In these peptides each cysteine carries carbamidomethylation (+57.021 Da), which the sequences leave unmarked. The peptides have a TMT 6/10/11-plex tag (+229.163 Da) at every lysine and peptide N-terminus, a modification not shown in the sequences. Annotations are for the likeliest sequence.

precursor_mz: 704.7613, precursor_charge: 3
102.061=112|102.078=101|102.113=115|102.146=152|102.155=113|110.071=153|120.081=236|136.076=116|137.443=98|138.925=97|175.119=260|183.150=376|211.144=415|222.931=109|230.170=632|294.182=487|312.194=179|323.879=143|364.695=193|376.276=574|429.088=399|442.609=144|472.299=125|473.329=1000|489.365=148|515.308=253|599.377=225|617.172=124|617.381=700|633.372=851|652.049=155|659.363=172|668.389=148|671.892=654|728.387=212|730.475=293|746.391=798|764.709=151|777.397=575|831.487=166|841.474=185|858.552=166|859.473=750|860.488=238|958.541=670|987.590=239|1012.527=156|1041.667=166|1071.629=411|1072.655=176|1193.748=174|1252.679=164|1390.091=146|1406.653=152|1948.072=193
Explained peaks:
376.276 y1
473.329 y2
617.381 y4
730.475 y5
659.363 b4
746.391 b5
859.473 b6
958.541 b7
1071.629 b8
599.377 y4-H2O
728.387 b5-H2O
841.474 b6-H2O
294.182 int(PLT-H2O)
312.194 int(PLT)
230.170 tag ion
Call: SIDNSIVLPLTLGSPK
Estimated confidence: 0.99
PTMs: only the fixed ones | Formula: C90[13C]8H168N20[15N]2O28 | Precursor mass error: +0.6 ppm | Explained intensity: 46% | Bond coverage: 9 of 15 | Source protein: Endoplasmic reticulum transmembrane helix translocase (Atp13a1, A6KAB6) | Location: 780-795 | Precursor neutral mass: 2111.262 Da

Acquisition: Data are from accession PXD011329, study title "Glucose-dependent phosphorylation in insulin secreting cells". Species: Rattus norvegicus. Recorded for this sample: strain: INS-1E; material: cell lysate; medium: Krebs-Ringer bicarbonate HEPES buffer; multiplexed conditions: high glucose 16.7 mM and low glucose 2.5 mM at 5, 30 and 60 min. The sample was digested using trypsin. The data come from LTQ Orbitrap Elite.